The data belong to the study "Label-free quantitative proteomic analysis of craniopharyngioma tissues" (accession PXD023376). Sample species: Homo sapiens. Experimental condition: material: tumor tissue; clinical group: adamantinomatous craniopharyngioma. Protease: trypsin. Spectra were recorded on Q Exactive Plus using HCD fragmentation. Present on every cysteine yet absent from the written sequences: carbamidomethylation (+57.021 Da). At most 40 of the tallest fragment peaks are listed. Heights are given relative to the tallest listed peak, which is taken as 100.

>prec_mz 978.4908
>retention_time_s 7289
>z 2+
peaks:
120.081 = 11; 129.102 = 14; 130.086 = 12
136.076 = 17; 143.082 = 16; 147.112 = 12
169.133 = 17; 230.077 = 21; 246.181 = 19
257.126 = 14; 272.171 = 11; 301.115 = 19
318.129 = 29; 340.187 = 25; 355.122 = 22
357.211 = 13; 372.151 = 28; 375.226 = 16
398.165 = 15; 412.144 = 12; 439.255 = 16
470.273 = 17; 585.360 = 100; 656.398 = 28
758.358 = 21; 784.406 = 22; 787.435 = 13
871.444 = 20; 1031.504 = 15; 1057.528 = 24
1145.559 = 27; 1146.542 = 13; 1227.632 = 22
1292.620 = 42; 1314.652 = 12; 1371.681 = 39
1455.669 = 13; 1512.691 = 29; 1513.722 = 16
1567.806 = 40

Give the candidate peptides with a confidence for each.
TTDAPVGSGLWLCQPTPR 0.99

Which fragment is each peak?
272.171 [y2] | 318.129 [b3] | 470.273 [y4] | 758.358 [y6] | 784.406 [y14^2] | 871.444 [y7] | 1057.528 [y8] | 1227.632 [y10] | 1314.652 [y11] | 1371.681 [y12] | 1567.806 [y14]

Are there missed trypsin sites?
Missed sites: 0.